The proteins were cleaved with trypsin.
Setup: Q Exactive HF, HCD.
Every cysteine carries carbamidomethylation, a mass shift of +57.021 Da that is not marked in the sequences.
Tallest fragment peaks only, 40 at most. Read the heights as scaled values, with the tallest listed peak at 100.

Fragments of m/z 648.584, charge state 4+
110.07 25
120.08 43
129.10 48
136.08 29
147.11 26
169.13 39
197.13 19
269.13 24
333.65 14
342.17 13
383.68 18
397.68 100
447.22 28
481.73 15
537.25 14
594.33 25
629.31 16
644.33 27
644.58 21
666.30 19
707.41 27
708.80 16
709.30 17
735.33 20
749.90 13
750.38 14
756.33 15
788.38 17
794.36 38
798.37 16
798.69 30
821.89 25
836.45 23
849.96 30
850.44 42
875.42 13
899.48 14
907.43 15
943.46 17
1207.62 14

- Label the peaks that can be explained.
  - 110.07: immonium H
- 120.08: immonium F
- 129.10: y1-H2O
- 136.08: immonium Y
- 147.11: y1
- 269.13: b4 2+
- 333.65: b5 2+
- 397.68: b6 2+
- 447.22: b7 2+
- 481.73: b8-H2O 2+
- 537.25: b4
- 594.33: y5
- 644.33: precursor-NH3 4+
- 666.30: b5
- 707.41: y6
- 749.90: y12 2+
- 794.36: b6
- 821.89: b13 2+
- 836.45: y7
- 849.96: y14 2+
- 875.42: b7-H2O
- 899.48: y15 2+
- 1207.62: y10

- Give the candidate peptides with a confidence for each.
  RQHDEQVSLYKEELELTFQAK (prob. 0.99)

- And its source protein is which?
  Lamin-B2 (F2P81_025318, A0A6A4RV99), residues 248 to 268 (not unique: other genes encoding it, 2).

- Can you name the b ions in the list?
  b4, b5, b6, b7 and b13.